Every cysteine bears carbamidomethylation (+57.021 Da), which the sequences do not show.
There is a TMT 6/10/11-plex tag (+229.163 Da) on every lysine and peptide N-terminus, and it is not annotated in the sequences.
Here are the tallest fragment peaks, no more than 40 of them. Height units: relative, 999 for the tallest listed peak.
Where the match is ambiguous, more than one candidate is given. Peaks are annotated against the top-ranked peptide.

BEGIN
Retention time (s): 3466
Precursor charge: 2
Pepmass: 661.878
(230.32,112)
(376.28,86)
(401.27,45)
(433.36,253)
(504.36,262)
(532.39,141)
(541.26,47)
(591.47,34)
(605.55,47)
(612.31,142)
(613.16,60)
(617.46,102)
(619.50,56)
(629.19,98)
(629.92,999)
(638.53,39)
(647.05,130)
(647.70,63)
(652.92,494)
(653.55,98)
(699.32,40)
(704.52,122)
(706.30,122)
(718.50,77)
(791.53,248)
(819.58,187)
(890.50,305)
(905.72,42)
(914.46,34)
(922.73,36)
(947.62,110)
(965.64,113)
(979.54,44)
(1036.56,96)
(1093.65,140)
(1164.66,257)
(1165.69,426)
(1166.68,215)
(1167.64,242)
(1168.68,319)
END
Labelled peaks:
* 652.92 = precursor-H2O++
* 890.50 = b8
* 504.36 = y3
* 433.36 = y2
* 791.53 = y6
* 819.58 = b7
* 532.39 = b4
* 706.30 = b6
* 704.52 = y5
* 947.62 = b9
* 617.46 = y4
* 1036.56 = y9
* 376.28 = y1
* 619.50 = b5
* 401.27 = b3
* 979.54 = y8
* 922.73 = y7
* 591.47 = a5
Likeliest peptide: GGGMSSLAGK
Probability correct: 0.99
Bond coverage: 9 of 9
Taxon: Homo sapiens
Precursor neutral mass: 1321.741 Da

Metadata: The sample is from Homo sapiens. The digestion used trypsin. The measurements used Orbitrap Fusion Lumos as the mass spectrometer and CID for fragmentation. The fragment scans are low resolution (about ±0.5 m/z).